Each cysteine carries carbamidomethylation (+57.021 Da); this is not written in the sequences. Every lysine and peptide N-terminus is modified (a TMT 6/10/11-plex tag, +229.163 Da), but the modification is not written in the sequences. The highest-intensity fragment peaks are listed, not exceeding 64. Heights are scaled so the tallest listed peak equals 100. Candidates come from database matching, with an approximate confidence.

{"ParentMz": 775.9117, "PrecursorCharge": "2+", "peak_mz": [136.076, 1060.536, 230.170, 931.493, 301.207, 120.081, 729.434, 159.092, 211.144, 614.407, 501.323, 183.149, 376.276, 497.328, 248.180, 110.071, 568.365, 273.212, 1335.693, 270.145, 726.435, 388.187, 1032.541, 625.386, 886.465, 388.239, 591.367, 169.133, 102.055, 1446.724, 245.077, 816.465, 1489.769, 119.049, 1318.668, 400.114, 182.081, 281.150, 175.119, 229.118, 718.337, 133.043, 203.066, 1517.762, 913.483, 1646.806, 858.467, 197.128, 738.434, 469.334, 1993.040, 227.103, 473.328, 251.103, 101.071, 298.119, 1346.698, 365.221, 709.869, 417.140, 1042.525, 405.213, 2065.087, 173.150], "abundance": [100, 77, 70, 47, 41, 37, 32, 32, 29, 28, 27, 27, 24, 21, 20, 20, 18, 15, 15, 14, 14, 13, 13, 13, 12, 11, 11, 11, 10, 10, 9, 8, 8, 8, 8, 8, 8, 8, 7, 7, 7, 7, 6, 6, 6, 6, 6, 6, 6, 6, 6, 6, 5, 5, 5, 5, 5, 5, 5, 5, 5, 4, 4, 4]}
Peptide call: SALLDSDEPLVY
Confidence: almost certain
Mass error: +0.6 ppm | Matched intensity: 45% | Cleavages seen: 9 of 11 | Observed mass: 1549.809 Da | Specificity: one end was not made by the enzyme | Stretches of unproven order: S1-A2, P9-L10
Assignments: [(102.055, "Imm-E"), (136.076, "Imm-Y"), (182.081, "y1+"), (230.170, "whole tag"), (281.150, "y2+"), (388.239, "b2+"), (473.328, "a3+"), (501.323, "b3+"), (614.407, "b4+"), (729.434, "b5+"), (816.465, "b6+"), (913.483, "b7-H2O+"), (931.493, "b7+"), (1032.541, "a8+"), (1042.525, "b8-H2O+"), (1060.536, "b8+")]

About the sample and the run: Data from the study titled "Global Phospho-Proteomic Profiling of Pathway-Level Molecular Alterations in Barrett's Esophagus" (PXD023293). The sample material stems from Homo sapiens. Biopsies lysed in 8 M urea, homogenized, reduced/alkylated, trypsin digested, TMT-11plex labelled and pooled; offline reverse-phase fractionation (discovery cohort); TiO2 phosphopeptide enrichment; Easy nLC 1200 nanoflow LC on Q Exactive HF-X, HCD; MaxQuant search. Sample details: material: esophageal biopsy; multiplexed: Barrett's esophagus, paired adjacent normal and non-Barrett's control biopsies. Protein digestion was performed with trypsin. Data acquired on Q Exactive HF-X. Multiply charged fragments may be listed at their singly charged m/z, since the data were charge-deconvoluted.